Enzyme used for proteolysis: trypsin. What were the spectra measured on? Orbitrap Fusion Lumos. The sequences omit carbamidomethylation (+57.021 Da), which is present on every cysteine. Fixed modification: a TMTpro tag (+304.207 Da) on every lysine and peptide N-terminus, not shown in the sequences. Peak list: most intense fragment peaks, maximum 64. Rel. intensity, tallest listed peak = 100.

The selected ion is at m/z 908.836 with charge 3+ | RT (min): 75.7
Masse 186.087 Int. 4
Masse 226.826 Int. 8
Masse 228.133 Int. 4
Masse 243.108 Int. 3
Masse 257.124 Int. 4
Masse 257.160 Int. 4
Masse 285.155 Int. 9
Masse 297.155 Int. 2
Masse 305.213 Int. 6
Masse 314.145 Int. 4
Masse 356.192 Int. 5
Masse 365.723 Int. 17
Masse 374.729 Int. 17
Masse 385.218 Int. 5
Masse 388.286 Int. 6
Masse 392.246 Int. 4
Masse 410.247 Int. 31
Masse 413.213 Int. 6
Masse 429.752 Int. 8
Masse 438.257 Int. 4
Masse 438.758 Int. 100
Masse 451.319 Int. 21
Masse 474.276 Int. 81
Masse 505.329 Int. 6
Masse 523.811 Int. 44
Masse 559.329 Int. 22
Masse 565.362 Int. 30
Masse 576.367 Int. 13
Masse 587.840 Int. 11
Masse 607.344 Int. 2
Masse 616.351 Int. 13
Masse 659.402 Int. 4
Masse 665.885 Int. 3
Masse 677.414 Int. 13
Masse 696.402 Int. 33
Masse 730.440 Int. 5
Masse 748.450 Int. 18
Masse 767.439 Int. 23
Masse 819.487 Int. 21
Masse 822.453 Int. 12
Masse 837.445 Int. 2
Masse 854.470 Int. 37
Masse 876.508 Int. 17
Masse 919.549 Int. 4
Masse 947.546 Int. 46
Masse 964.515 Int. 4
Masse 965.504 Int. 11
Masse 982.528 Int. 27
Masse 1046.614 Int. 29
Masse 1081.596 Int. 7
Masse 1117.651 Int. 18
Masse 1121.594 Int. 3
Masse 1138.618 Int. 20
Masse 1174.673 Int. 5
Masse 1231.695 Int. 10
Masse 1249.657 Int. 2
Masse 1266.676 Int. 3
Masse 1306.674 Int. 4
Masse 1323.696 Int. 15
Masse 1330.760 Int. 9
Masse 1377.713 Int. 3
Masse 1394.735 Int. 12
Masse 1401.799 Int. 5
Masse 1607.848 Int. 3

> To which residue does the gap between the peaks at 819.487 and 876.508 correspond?
The gap equals 57.021 and corresponds to glycine (G), which has a residue mass of 57.021.

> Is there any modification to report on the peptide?
Nope.

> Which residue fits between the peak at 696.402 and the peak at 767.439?
For a gap of 71.037, the match is alanine (A), with residue mass 71.037.

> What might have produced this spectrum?
SLATAAGAVAGGVAGQGVQSAMNK
Match confidence: 99%
Competing matches: none in contention

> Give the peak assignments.
186.09 -> GQ internal | 228.13 -> VQ internal | 243.11 -> GQG internal | 257.12 -> AGQ internal | 285.16 -> QGV internal | 305.21 -> cleaved tag | 314.15 -> AGQG internal | 356.19 -> VAGQ internal | 392.25 -> b1 | 413.21 -> QGVQ internal | 451.32 -> y1 | 505.33 -> b2 | 565.36 -> y2 | 576.37 -> b3 | 659.40 -> b4-H2O | 677.41 -> b4 | 696.40 -> y3 | 730.44 -> b5-H2O | 748.45 -> b5 | 767.44 -> y4 | 819.49 -> b6 | 837.45 -> y5-NH3 | 854.47 -> y5 | 876.51 -> b7 | 919.55 -> a8 | 947.55 -> b8 | 964.52 -> y6-H2O | 965.50 -> y6-NH3 | 982.53 -> y6 | 1046.61 -> b9 | 1081.60 -> y7 | 1117.65 -> b10 | 1121.59 -> y8-NH3 | 1138.62 -> y8 | 1174.67 -> b11 | 1231.70 -> b12 | 1249.66 -> y9-NH3 | 1266.68 -> y9 | 1306.67 -> y10-NH3 | 1323.70 -> y10 | 1330.76 -> b13 | 1377.71 -> y11-NH3 | 1394.74 -> y11 | 1401.80 -> b14 | 1607.85 -> y14

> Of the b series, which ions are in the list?
b1, b2, b3, b4, b5, b6, b7, b8, b9, b10, b11, b12, b13 and b14.

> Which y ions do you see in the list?
y1, y2, y3, y4, y5, y6, y7, y8, y9, y10, y11 and y14.

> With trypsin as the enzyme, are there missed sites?
No site was missed.